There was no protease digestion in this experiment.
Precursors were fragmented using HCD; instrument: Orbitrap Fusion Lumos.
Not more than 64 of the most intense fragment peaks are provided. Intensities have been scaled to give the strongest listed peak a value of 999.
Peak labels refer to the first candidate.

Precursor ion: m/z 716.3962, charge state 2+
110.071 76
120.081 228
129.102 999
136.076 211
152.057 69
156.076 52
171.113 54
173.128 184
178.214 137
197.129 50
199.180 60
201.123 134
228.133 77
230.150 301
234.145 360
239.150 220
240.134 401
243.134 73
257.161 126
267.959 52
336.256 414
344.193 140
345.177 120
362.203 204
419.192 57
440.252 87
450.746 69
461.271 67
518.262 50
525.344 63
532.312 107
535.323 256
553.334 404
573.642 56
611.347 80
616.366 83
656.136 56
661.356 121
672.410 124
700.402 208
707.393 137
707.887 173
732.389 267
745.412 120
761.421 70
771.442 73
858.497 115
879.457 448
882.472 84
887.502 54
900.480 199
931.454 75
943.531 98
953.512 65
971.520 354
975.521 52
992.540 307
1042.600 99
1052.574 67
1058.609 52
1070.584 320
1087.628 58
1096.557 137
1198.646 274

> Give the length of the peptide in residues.
Peptide length = 13 residues.

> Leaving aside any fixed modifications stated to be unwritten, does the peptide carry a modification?
Yes. To report: cyclisation to pyroglutamate on the N-terminus.

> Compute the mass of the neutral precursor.
Using (m/z − 1.00728) × 2, the mass is 1430.778 Da.

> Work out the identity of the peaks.
234.145: y2+, 362.203: y3+, 461.271: y4+, 532.312: y5+, 661.356: y6+, 732.389: y7+, 879.457: y8+, 992.540: y9+, 611.347: y11++, 440.252: b4+, 553.334: b5+, 700.402: b6+, 771.442: b7+, 900.480: b8+, 450.746: b8++, 971.520: b9+, 1070.584: b10+, 1198.646: b11+, 344.193: y3-H2O+, 345.177: y3-NH3+, 975.521: y9-NH3+, 535.323: b5-H2O+, 882.472: b8-H2O+, 953.512: b9-H2O+, 1052.574: b10-H2O+, 525.344: a5+, 672.410: a6+, 943.531: a9+, 1042.600: a10+, 707.393: parent-H2O++, 707.887: parent-NH3++, 171.113: int(AV), 173.128: int(VT-CO), 201.123: int(VT), 228.133: int(VQ), 230.150: int(TK), 257.161: int(QK), 419.192: int(FAEA), 120.081: imm. F

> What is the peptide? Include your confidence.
{"[-17.0265]-QVTKLFAEAVQKS": 0.99}

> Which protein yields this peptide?
Carbamoyl-phosphate synthase [ammonia], mitochondrial (CPS1, P31327), residues 1468 to 1480.

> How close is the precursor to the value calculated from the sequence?
Calculated m/z 716.3957 implies an error of +0.6 ppm.

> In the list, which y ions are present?
y2, y3, y4, y5, y6, y7, y8, y9 and y11.

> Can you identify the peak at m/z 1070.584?
Ion: b10+. m/z: 1070.584. Corresponds to the first 10 residues (QVTKLFAEAV), charge 1+.